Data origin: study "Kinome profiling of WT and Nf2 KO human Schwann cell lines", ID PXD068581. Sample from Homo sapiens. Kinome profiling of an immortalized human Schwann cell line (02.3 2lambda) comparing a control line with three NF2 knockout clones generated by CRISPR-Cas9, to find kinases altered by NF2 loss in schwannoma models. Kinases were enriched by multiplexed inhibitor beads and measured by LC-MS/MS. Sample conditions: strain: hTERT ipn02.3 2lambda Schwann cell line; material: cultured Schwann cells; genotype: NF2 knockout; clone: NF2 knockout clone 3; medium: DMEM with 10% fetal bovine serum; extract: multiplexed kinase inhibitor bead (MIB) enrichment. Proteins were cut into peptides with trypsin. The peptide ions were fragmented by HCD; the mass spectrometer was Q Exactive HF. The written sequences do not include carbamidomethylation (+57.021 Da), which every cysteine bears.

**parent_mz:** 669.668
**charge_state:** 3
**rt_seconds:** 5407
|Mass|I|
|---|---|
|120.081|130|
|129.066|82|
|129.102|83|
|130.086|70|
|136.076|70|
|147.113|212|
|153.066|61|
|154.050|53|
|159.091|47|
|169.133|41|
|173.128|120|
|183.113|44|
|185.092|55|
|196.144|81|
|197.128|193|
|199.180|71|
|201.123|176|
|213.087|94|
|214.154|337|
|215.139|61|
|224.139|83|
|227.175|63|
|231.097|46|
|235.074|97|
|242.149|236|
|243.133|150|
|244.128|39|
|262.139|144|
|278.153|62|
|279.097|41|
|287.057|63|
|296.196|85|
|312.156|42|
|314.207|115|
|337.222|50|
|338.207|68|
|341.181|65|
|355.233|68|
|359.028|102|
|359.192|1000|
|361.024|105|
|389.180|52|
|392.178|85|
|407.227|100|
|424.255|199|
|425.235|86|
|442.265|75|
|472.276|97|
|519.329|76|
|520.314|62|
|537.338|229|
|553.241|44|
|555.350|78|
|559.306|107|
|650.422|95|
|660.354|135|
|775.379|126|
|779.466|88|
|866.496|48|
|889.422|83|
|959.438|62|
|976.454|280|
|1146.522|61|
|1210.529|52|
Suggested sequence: QIISILESM(ox)SNDTSLPDK
Estimated confidence: almost certain
Molecular formula: C84H143N21O33S
Explained intensity: 78%
Measured neutral mass: 2005.982 Da
Residues whose order the peaks leave open: Q1-I2, L6-E7, S8-M9
Fragment ions: 129.102 is y1-H2O; 130.086 is y1-NH3; 147.113 is y1; 173.128 is int IS-CO; 183.113 is int IS-H2O; 185.092 is int PD-CO; 199.180 is int II-CO; 201.123 is int IS; 213.087 is int PD; 214.154 is a2; 215.139 is int LE-CO; 224.139 is b2-H2O; 227.175 is int II; 235.074 is int SM(ox); 242.149 is b2; 243.133 is int LE; 244.128 is y2-H2O; 262.139 is y2; 296.196 is int IIS-H2O; 314.207 is int IIS; 337.222 is b3-H2O; 338.207 is b3-NH3; 341.181 is y3-H2O; 355.233 is b3; 359.192 is y3; 424.255 is b4-H2O; 425.235 is b4-NH3; 442.265 is b4; 472.276 is y4; 537.338 is b5-H2O; 553.241 is y10-H2O^2; 555.350 is b5; 559.306 is y5; 650.422 is b6-H2O; 660.354 is y6; 775.379 is y7; 779.466 is b7-H2O; 866.496 is b8-H2O; 889.422 is y8; 959.438 is y9-NH3; 976.454 is y9; 1146.522 is y11-CH4SO; 1210.529 is y11